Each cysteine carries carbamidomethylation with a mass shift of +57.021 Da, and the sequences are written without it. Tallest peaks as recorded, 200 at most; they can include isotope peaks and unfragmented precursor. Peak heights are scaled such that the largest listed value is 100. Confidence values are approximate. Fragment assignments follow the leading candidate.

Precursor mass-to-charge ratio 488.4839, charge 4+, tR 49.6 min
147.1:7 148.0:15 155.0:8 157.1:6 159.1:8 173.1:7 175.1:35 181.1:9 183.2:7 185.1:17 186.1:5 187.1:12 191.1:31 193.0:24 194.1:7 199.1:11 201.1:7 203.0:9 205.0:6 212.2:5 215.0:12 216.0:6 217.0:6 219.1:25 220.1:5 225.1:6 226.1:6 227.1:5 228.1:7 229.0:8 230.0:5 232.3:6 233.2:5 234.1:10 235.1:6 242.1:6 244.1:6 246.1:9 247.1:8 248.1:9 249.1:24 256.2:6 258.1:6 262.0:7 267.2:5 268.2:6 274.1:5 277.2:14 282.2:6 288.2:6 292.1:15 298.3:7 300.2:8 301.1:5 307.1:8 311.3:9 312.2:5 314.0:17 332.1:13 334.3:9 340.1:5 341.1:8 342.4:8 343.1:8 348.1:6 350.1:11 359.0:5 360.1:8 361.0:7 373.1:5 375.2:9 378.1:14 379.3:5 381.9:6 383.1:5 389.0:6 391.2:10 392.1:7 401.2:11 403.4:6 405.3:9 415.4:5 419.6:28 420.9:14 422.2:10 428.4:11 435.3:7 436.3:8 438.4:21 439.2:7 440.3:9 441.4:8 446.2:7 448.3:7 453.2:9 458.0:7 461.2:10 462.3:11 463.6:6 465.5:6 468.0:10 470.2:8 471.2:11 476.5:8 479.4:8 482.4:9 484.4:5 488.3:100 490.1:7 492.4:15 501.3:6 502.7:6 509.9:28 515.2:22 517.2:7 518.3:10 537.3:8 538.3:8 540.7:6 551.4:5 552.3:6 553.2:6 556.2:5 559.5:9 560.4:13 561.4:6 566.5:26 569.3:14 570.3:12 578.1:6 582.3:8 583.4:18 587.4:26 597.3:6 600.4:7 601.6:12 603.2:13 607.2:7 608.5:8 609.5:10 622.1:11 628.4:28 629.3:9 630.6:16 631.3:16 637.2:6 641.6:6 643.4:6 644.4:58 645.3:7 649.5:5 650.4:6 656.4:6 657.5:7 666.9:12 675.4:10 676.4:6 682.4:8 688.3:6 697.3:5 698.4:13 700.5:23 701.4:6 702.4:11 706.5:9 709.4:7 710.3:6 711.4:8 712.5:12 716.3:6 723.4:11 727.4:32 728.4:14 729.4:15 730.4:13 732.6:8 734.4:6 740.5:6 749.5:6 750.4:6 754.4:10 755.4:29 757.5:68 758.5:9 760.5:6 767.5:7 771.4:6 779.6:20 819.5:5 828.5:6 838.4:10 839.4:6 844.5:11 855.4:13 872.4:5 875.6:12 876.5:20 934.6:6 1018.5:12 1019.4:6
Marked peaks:
m/z 185.1: y1 +R(+10)
m/z 438.4: y4 +GPV
m/z 553.2: y5 +D
m/z 819.5: y7 +EH
m/z 609.5: y10^2 +K(+8)FD
m/z 292.1: b2 +MC
m/z 757.5: b12^2
m/z 267.2: y2-NH3
m/z 274.1: b2-H2O
m/z 439.2: y4 isotope
Matches:
#1 MCTLIDK(+8)FDEHDGPVR(+10) (0.99)
Elemental formula: C70[13C]12H129N17[15N]6O27S2
Monoisotopic mass: 1949.9094 Da
Mass error: -1.5 ppm
Backbone bonds with an ion: 6 of 15
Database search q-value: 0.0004
Observed mass: 1949.906 Da

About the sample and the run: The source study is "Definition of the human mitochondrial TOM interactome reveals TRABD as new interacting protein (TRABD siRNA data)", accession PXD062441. organism=Homo sapiens. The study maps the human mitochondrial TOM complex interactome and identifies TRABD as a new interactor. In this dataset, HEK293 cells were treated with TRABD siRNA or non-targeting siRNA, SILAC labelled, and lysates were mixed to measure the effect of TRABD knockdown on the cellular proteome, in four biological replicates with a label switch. Recorded for this sample: strain: HEK293 Flp-In T-REx; material: whole cell lysate; medium: SILAC DMEM high glucose with 10% dialyzed FBS; time: 72 h after siRNA transfection; silac mix: TRABD siRNA versus non-targeting siRNA. The proteins were cleaved with trypsin. Recorded with HCD fragmentation (instrument: Orbitrap Ascend). Low-resolution MS/MS; allow 0.5 m/z on fragment masses.